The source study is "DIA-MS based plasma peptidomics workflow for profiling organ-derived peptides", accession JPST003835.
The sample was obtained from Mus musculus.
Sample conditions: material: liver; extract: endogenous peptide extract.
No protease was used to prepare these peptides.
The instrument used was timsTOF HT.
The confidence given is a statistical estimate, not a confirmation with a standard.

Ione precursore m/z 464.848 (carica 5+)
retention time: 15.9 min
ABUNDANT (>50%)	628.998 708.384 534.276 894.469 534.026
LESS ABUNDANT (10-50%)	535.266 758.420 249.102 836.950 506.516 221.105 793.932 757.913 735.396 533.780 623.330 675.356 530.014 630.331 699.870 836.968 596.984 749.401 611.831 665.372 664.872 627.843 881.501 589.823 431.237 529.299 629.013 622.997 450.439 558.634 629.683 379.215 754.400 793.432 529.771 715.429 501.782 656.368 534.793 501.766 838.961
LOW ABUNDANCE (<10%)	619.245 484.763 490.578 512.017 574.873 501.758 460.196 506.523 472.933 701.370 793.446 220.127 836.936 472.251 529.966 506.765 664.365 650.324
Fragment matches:
* 535.266 = y4
* 664.872 = y10^2
* 708.384 = y11^2 +S
* 757.913 = y12^2 +V
* 793.432 = y13^2 +A
* 529.299 = y13^3
* 836.950 = y14^2 +S
* 894.469 = y15^2 +D
* 628.998 = y16^3 +P
* 699.870 = y11-NH3^2
* 749.401 = y12-NH3^2
* 665.372 = y10^2+i
* 758.420 = y12^2+i
Candidates:
#1 GIQHPDSAVSFRYKAKSWRS | 90%
Mods: none
Formula: C104H158N32O29
Share of listed intensity explained: 37%
Bond coverage: 8 of 19
Protein's organism: Mus musculus
Stretches of unproven order: G1-H4, F11-K16, S17-S20